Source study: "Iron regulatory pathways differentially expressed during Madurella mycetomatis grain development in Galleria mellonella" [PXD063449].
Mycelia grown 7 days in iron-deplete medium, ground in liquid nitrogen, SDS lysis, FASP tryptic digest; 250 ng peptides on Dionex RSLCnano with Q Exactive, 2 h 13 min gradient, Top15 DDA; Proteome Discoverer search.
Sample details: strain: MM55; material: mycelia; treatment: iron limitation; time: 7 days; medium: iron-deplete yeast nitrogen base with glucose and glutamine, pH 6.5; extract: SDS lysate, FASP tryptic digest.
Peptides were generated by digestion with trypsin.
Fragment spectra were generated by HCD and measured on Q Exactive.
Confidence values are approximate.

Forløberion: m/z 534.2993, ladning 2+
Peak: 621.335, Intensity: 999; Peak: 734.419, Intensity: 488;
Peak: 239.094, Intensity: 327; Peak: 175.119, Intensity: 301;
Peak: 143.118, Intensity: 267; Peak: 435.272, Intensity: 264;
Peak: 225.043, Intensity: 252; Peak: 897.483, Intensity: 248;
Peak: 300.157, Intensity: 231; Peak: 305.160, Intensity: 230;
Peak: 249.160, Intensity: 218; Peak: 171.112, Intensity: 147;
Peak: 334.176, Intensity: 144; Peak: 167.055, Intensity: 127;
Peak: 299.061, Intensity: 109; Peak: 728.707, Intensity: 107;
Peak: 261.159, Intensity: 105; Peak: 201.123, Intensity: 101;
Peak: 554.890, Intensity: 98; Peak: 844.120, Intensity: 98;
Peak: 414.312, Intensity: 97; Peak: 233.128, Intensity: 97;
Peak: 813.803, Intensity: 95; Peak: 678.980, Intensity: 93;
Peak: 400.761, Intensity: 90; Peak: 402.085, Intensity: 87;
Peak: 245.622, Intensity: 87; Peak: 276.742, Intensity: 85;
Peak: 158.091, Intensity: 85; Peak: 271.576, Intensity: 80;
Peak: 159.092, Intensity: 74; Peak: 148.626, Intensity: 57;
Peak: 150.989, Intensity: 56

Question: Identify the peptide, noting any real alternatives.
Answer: GLYLGEIFR [near certain]

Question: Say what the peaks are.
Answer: 175.119 [y1]; 435.272 [y3]; 621.335 [y5]; 734.419 [y6]; 897.483 [y7]; 171.112 [b2]; 334.176 [b3]; 158.091 [y1-NH3]; 305.160 [y2-NH3]; 143.118 [a2]; 261.159 [IF internal]; 300.157 [LGE internal]

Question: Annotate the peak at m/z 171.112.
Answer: m/z 171.112 is identified as b2, representing the first 2 residues (GL), charge 1+.

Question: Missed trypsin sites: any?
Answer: No missed sites.

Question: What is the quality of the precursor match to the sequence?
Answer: Theoretical m/z 534.2978; mass error +2.7 ppm.